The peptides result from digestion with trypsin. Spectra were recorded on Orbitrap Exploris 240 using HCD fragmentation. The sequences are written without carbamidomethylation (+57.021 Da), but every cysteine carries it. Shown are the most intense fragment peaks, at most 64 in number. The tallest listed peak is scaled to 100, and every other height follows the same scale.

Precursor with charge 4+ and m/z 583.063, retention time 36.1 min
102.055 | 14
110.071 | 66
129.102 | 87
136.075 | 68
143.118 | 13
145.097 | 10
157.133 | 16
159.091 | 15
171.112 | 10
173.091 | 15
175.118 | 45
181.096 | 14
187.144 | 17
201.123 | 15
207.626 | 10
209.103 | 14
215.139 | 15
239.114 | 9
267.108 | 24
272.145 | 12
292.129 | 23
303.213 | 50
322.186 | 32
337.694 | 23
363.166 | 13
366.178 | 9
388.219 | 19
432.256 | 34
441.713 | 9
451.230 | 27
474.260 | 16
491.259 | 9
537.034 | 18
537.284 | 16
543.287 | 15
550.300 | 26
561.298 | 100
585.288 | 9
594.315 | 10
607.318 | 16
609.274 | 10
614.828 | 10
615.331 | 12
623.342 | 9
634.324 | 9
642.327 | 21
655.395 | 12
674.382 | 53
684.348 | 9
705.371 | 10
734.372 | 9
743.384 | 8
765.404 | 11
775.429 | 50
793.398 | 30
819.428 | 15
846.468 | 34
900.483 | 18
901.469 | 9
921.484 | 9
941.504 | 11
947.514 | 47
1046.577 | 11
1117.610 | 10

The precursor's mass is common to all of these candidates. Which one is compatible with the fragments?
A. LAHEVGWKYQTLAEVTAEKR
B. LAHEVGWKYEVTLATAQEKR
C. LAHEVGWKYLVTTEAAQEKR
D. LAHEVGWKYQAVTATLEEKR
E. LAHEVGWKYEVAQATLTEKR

The answer is D. Series b and y, matched ions: 11 for A, 10 for B, 11 for C, 21 for D and 10 for E.

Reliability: near certain
Assignments: imm. E at 102.055, imm. H at 110.071, imm. Y at 136.075, int AV-CO at 143.118, int TA-CO at 145.097, a2 at 157.133, imm. W at 159.091, int AV at 171.112, int TA at 173.091, y1 at 175.118, int TL-CO at 187.144, int VT at 201.123, y3-H2O 2+ at 207.626, int AH at 209.103, int TL at 215.139, int HE-CO at 239.114, int HE at 267.108, y4-H2O 2+ at 272.145, int YQ at 292.129, y2 at 303.213, b3 at 322.186, y5 2+ at 337.694, int YQA at 363.166, int HEV at 366.178, y6 2+ at 388.219, y3 at 432.256, b4 at 451.230, y8 2+ at 474.260, int KYQA at 491.259, y18 4+ at 537.034, y18 4+ isotope at 537.284, y4-H2O at 543.287, b5 at 550.300, y4 at 561.298, b6 at 607.318, y11-NH3 2+ at 614.828, y11-NH3 2+ isotope at 615.331, y11 2+ at 623.342, b11 2+ at 642.327, y5 at 674.382, a7 at 765.404, y6 at 775.429, b7 at 793.398, b15-H2O 2+ at 819.428, y7 at 846.468, b8 at 921.484, y8 at 947.514, y9 at 1046.577, y10 at 1117.610